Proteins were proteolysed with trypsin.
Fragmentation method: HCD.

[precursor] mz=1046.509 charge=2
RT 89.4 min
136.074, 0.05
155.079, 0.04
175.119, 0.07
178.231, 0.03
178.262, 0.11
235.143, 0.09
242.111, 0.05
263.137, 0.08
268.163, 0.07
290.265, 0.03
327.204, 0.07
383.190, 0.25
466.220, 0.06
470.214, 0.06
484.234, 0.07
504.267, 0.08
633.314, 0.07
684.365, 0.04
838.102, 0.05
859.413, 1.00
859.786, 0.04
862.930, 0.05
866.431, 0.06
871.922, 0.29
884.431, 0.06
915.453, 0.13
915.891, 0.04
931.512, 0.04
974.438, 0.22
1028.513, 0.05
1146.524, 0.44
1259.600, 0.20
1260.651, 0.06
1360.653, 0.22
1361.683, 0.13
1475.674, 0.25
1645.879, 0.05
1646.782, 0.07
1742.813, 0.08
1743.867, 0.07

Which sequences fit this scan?
YVSPGLDTLTADPEESIER
Estimated confidence: 0.99

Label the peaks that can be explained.
- 136.074: imm Y
- 155.079: internal PG
- 175.119: y1
- 235.143: a2
- 242.111: internal SPG
- 263.137: b2
- 268.163: internal PGL
- 383.190: internal PGLD
- 633.314: y5
- 859.413: y7
- 862.930: y16-18(2+)
- 871.922: y16(2+)
- 915.453: y17(2+)
- 974.438: y8
- 1146.524: y10
- 1259.600: y11
- 1360.653: y12
- 1475.674: y13
- 1742.813: y16

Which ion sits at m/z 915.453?
Peak m/z 915.453 -> y17(2+): the last 17 residues (SPGLDTLTADPEESIER), charge 2+.

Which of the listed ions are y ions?
y1, y5, y7, y8, y10, y11, y12, y13, y16 and y17.

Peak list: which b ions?
b2.